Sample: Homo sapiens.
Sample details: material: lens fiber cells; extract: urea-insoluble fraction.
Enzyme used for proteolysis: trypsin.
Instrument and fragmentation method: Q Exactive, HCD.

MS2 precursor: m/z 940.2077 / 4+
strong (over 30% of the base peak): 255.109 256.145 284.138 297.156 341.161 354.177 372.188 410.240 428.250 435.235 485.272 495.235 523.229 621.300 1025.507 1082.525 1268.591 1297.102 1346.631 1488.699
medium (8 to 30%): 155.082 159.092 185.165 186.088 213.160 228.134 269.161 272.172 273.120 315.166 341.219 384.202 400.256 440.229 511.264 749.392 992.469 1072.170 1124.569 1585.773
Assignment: (+57.02)-AGSVLVQAGPWVGYEQANC(+57.02)KGEQFVFEKGEYPR - about even
Observed mass: 3756.802 Da
Annotation: internal-GP = 155.082 | imm. W = 159.092 | internal-VL-CO = 185.165 | b2 = 186.088 | internal-VL = 213.160 | internal-VQ = 228.134 | b3-H2O = 255.109 | internal-PW-CO = 256.145 | y2 = 272.172 | b3 = 273.120 | internal-PW = 284.138 | internal-KGE-H2O = 297.156 | internal-KGE = 315.166 | internal-GPW = 341.161 | internal-LVQ = 341.219 | b4-H2O = 354.177 | b4 = 372.188 | y3 = 435.235 | internal-GPWV = 440.229 | b5 = 485.272 | y5 = 621.300 | y6 = 749.392 | y25+++ = 992.469 | y8 = 1025.507 | y9 = 1124.569 | y21++ = 1268.591 | y13 = 1585.773